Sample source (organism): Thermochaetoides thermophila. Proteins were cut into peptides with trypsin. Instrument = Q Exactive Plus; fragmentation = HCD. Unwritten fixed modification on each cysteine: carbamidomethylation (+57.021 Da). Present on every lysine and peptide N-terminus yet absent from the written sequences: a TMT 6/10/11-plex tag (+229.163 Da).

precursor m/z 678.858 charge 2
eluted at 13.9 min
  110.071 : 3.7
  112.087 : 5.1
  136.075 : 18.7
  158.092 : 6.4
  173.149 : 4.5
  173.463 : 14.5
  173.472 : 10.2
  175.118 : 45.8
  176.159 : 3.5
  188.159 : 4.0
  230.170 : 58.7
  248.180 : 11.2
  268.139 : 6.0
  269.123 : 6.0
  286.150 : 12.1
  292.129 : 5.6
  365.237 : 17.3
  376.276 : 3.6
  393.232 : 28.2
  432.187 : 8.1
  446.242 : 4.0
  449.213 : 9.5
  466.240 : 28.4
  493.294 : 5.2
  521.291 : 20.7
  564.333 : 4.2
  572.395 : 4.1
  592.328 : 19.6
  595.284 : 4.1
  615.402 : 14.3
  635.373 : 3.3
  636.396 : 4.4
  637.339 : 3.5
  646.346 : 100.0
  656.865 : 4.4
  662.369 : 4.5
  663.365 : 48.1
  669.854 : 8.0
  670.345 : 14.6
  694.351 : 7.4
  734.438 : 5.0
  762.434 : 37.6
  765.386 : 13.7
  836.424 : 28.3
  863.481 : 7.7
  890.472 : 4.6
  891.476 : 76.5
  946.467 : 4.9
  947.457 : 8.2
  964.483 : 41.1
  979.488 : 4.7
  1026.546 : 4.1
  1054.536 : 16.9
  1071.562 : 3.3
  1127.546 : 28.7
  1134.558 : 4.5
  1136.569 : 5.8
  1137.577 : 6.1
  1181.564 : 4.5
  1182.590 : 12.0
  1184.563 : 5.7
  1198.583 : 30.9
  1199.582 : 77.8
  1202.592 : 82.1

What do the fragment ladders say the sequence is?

Precursor m/z = 678.858, charge = 2+, neutral mass = 1355.701 Da.

y ions in order from the C-terminus, measured from water plus a proton (19.018):
y1 175.118: +156.100 = R
y3 466.240: +291.122 = a gap that could be Q + Y
y4 595.284: +129.044 = E
y5 694.351: +99.067 = V
y6 765.386: +71.035 = A
y7 836.424: +71.038 = A
y8 964.483: +128.059 = Q
Subtract the last y ion from the whole peptide (MH+): 392.23 = Y with the terminal +229.16

In the b series, reading runs from the N-terminus and begins at a proton (1.007):
b1 393.232: +392.225 = Y with the terminal +229.16
b2 521.291: +128.059 = Q
b3 592.328: +71.037 = A
b4 663.365: +71.037 = A
b5 762.434: +99.069 = V
b6 891.476: +129.042 = E
b7 1054.536: +163.060 = Y
b8 1182.590: +128.054 = Q
Remaining mass between the last b ion and MH+ - H2O: 156.11 = R

YQAAVEYQR is the matched peptide, and its calculated mass is 1355.704 Da.

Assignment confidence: confident, 99%
Fragment assignments:
ion	m/z
y1	175.118
y3	466.240
y4	595.284
y5	694.351
y6	765.386
y7	836.424
y8	964.483
b1	393.232
b2	521.291
b3	592.328
b4	663.365
b5	762.434
b6	891.476
b7	1054.536
b8	1182.590
y1-NH3	158.092
y2-NH3	286.150
y3-NH3	449.213
y8-H2O	946.467
y8-NH3	947.457
a1	365.237
a2	493.294
a3	564.333
a4	635.373
a5	734.438
a6	863.481
a7	1026.546
precursor-H2O^2+	669.854
precursor-NH3^2+	670.345
int YQ	292.129
imm(R-NH3)	112.087
imm(Y)	136.075
cleaved tag	230.170